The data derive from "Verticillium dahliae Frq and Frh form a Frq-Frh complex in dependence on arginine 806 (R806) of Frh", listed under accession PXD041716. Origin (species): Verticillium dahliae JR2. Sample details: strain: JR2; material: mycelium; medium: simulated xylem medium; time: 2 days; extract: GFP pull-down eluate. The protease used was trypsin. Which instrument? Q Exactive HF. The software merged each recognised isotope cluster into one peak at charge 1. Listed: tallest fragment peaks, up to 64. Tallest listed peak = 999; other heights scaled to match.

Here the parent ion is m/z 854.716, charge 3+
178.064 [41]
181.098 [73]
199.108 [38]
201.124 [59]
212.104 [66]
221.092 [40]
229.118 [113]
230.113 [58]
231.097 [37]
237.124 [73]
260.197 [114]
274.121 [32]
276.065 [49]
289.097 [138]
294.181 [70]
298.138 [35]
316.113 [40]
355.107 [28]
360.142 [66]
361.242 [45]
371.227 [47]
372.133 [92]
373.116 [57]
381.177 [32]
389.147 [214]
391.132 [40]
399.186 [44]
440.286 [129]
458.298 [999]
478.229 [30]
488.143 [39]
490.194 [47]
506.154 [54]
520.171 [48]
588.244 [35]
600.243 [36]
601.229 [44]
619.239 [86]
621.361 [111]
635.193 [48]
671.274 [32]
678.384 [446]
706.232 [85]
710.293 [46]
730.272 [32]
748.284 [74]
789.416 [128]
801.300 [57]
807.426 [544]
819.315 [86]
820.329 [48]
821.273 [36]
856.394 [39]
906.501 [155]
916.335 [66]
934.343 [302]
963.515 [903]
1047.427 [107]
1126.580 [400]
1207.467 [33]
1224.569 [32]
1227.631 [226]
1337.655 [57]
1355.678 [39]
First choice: IDC[+57.0215]TEEADLC[+57.0215]QTYGVEGYPTLK (firm, 99%)
Bonds covered: 19 of 21
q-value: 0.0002
Interpreted peaks:
* 181.098 = int(PT-H2O)
* 199.108 = int(PT)
* 201.124 = a2
* 212.104 = int(QT-H2O)
* 221.092 = int(YG)
* 229.118 = b2
* 230.113 = int(QT)
* 231.097 = int(TE)
* 260.197 = y2
* 274.121 = int(LC[+57.0215])
* 276.065 = int(DC[+57.0215])
* 289.097 = int(C[+57.0215]Q)
* 316.113 = int(EAD)
* 360.142 = int(TEE)
* 361.242 = y3
* 373.116 = int(C[+57.0215]TE-H2O)
* 389.147 = b3
* 391.132 = int(C[+57.0215]TE)
* 440.286 = y4-H2O
* 458.298 = y4
* 490.194 = b4
* 506.154 = int(DC[+57.0215]TE)
* 520.171 = int(C[+57.0215]TEE)
* 601.229 = b5-H2O
* 619.239 = b5
* 621.361 = y5
* 678.384 = y6
* 730.272 = b6-H2O
* 748.284 = b6
* 789.416 = y7-H2O
* 801.300 = b7-H2O
* 807.426 = y7
* 819.315 = b7
* 906.501 = y8
* 916.335 = b8-H2O
* 934.343 = b8
* 963.515 = y9
* 1047.427 = b9
* 1126.580 = y10
* 1207.467 = b10
* 1227.631 = y11
* 1337.655 = y12-H2O
* 1355.678 = y12